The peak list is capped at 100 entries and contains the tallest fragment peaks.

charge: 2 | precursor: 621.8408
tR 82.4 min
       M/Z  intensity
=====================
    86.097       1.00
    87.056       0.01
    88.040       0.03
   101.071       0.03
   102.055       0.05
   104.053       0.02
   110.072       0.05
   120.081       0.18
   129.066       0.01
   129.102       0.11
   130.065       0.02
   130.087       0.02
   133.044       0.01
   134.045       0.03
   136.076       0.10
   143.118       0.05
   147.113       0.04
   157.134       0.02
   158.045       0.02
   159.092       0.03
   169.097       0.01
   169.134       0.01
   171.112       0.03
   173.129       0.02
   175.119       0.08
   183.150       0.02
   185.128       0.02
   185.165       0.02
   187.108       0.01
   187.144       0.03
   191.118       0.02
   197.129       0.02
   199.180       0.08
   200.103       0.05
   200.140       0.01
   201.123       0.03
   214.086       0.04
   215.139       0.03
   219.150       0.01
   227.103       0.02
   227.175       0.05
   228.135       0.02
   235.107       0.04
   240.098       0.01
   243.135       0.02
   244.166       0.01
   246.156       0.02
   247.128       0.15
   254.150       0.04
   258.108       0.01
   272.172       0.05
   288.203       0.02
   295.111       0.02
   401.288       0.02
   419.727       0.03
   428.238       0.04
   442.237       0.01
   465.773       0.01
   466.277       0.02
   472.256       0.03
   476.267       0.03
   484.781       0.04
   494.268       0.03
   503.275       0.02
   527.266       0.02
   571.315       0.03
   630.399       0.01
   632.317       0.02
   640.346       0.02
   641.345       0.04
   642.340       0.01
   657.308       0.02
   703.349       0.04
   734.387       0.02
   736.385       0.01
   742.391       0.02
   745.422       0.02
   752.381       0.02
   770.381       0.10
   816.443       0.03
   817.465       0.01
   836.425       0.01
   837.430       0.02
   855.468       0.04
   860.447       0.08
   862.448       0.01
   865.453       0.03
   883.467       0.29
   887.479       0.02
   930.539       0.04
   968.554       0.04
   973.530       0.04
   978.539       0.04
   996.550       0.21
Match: LGSVHFELLID [high]
PTMs: none | Elemental formula: C58H91N13O17 | Bonds covered: 7 of 10 | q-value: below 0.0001 | Protein match: Sodium/potassium-transporting ATPase subunit beta-2 (100120574, A0A7M7G5J6) | Residues: 313-323 | Organism: Nasonia vitripennis | Order not fixed by the main ion series: L1-G2, S3-H5
Peaks accounted for:
86.10: imm(L/I)
88.04: imm(D)
102.06: imm(E)
110.07: imm(H)
120.08: imm(F)
134.05: y1
143.12: a2
169.10: int SV-H2O
171.11: b2
187.11: int SV
199.18: int LL-CO
215.14: int EL-CO
227.18: int LL
243.14: int EL
247.13: y2
442.24: b8++
466.28: a5
494.27: b5
641.35: b6
742.39: a7
770.38: b7
855.47: a8
865.45: b8-H2O
883.47: b8
968.55: a9
978.54: b9-H2O
996.55: b9

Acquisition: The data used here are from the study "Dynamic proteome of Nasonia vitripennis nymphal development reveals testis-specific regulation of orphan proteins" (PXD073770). Species of origin: Nasonia vitripennis. Proteolysis was carried out with trypsin. These spectra were measured on Q Exactive HF.